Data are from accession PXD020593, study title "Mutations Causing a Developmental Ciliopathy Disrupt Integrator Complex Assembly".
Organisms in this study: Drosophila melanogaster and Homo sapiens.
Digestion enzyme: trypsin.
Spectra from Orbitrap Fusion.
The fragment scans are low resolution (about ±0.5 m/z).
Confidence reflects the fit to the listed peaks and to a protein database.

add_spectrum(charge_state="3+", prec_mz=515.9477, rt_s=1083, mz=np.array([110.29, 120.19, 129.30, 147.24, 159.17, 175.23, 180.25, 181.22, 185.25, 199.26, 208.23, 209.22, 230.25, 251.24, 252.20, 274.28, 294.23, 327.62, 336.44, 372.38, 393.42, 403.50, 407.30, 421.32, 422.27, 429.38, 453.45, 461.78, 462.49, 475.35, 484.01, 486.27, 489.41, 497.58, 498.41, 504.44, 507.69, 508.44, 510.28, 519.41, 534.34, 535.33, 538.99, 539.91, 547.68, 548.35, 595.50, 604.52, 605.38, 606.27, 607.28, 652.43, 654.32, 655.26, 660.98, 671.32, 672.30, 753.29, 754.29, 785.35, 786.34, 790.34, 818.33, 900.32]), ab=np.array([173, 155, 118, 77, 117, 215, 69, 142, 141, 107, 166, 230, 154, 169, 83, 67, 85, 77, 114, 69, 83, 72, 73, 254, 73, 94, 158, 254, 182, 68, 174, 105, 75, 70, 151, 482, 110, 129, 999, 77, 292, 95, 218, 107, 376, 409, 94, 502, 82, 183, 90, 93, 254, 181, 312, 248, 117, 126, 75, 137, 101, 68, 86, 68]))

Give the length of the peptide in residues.
The peptide has 13 residues.

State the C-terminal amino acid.
R = arginine.

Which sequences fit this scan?
QPLLGDHNHLFVR
Probability: 99%

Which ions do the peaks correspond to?
510.28 is parent-H2O(3+) | 604.52 is y10(2+) | 547.68 is y9(2+) | 660.98 is y11(2+) | 534.34 is y4 | 421.32 is y3 | 461.78 is y7(2+) | 671.32 is y5 | 175.23 is y1 | 110.29 is imm H | 208.23 is b2-H2O | 120.19 is imm F | 785.35 is y6 | 672.30 is y5 13C | 336.44 is y5(2+) | 535.33 is y4 13C | 429.38 is b8-H2O(2+) | 393.42 is y6(2+) | 519.41 is y8(2+) | 422.27 is y3 13C | 372.38 is b7-H2O(2+) | 274.28 is y2

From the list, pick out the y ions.
y1, y2, y3, y4, y5, y6, y7, y8, y9, y10 and y11.